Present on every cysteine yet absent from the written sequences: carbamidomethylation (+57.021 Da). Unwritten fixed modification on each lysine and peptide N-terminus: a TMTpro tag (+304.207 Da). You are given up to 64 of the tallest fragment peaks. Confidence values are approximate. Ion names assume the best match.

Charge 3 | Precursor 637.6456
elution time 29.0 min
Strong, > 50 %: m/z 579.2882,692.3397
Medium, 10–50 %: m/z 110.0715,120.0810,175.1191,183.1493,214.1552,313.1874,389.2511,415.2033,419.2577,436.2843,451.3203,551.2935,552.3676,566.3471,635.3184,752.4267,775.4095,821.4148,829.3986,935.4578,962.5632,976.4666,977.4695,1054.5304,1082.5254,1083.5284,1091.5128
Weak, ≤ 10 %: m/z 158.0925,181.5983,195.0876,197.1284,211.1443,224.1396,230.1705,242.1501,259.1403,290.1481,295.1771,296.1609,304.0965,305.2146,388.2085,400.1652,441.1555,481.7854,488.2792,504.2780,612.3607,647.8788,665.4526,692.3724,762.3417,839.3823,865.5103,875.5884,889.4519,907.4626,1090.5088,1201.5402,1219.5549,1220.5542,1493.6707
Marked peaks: imm(H) = 110.0715, imm(F) = 120.0810, y1-NH3+ = 158.0925, y1+ = 175.1191, int(HG) = 195.0876, y2-NH3+ = 259.1403, int(GMD) = 304.0965, tag ion = 305.2146, y3+ = 389.2511, y7++ = 415.2033, b1+ = 419.2577, int(HGMD) = 441.1555, y4+ = 504.2780, a2+ = 551.2935, b2+ = 579.2882, y5+ = 635.3184, y6+ = 692.3397, b3+ = 692.3724, b4+ = 821.4148, y7+ = 829.3986, a5+ = 907.4626, b5+ = 935.4578, y8+ = 976.4666, y8+ isotope = 977.4695, a6+ = 1054.5304, b6+ = 1082.5254, b6+ isotope = 1083.5284, y9+ = 1090.5088, y9+ isotope = 1091.5128, y10-H2O+ = 1201.5402, y10+ = 1219.5549, y10+ isotope = 1220.5542
Best hit: NCLT(+27.99)NFHGMDLTR - fairly high, 90%
PTMs: formylation on T4; Share of listed intensity explained: 63%; Backbone bonds with an ion: 11 of 12; Order not shown by the fragments: L11-T12

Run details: Species of origin: Mus musculus. The proteins had been digested by trypsin. Which instrument and fragmentation? Orbitrap Eclipse and HCD.